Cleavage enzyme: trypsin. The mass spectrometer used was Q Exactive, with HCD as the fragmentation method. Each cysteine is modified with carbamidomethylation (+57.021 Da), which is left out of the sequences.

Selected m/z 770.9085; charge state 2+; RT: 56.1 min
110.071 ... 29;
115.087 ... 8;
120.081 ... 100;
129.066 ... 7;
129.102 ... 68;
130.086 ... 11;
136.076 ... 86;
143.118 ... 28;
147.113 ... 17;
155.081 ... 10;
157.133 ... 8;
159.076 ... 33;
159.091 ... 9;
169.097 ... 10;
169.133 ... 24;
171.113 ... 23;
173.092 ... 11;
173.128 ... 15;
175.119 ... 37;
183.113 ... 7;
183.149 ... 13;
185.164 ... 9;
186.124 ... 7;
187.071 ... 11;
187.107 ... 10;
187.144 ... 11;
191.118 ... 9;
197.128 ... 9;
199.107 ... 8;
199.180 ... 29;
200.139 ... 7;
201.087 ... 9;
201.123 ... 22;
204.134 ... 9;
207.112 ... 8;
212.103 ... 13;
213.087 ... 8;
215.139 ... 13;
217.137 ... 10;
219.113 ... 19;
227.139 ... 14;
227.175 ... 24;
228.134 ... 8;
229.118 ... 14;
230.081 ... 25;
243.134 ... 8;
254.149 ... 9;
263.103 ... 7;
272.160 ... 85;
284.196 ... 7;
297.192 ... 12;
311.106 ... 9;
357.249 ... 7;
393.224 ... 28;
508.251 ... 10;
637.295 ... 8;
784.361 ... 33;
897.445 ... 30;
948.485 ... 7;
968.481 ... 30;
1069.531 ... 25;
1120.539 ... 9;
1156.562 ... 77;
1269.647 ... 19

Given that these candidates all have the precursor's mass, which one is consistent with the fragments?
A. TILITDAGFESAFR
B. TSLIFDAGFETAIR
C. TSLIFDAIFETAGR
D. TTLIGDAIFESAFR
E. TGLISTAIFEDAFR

TGLISTAIFEDAFR, choice E.

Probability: 0.99
Explained peaks:
175.119,y1
393.224,y3
508.251,y4
637.295,y5
784.361,y6
897.445,y7
968.481,y8
1069.531,y9
1156.562,y10
1269.647,y11
159.076,b2
272.160,b3
254.149,b3-H2O
143.118,GL-CO internal
155.081,TA-H2O internal
171.113,GL internal
173.092,TA internal
173.128,IS-CO internal
183.113,IS-H2O internal
187.071,DA internal
191.118,AF-CO internal
199.180,LI-CO internal
201.123,IS internal
219.113,AF internal
227.175,LI internal
284.196,GLI internal
120.081,F immonium